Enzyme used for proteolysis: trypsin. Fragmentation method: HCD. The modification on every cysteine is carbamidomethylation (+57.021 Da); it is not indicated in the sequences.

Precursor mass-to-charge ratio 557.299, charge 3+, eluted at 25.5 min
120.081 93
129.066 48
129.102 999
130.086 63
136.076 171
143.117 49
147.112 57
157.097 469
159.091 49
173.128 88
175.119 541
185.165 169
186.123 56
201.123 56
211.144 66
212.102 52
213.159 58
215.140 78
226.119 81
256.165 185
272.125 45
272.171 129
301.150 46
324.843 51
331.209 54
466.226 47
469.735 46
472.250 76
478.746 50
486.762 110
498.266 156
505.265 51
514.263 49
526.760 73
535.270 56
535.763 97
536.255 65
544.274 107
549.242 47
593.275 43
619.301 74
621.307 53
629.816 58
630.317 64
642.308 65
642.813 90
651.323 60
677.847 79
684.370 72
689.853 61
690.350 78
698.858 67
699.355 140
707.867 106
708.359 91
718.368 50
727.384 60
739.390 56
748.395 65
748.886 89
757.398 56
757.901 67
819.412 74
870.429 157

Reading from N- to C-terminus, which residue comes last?
Arginine, i.e. R.

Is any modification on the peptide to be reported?
Yes, it bears carbamylation on the N-terminus.

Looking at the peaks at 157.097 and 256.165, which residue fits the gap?
The interval measures 99.068 and matches valine (V), residue mass 99.068.

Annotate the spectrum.
175.119 y1+; 486.762 y7++; 544.274 y8++; 651.323 y10++; 707.867 y11++; 757.398 y12++; 505.265 y12+++; 157.097 b1+; 256.165 b2+; 748.395 b12++; 535.270 y8-H2O++; 535.763 y8-NH3++; 593.275 y9-NH3++; 642.813 y10-NH3++; 698.858 y11-H2O++; 699.355 y11-NH3++; 748.886 y12-NH3++; 739.390 b12-H2O++; 129.102 a1+; 185.165 internal-VL-CO; 213.159 internal-VL; 757.901 y12++ 13C

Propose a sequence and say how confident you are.
1) [+43.0058]-IVLVDDRECPVRR 0.99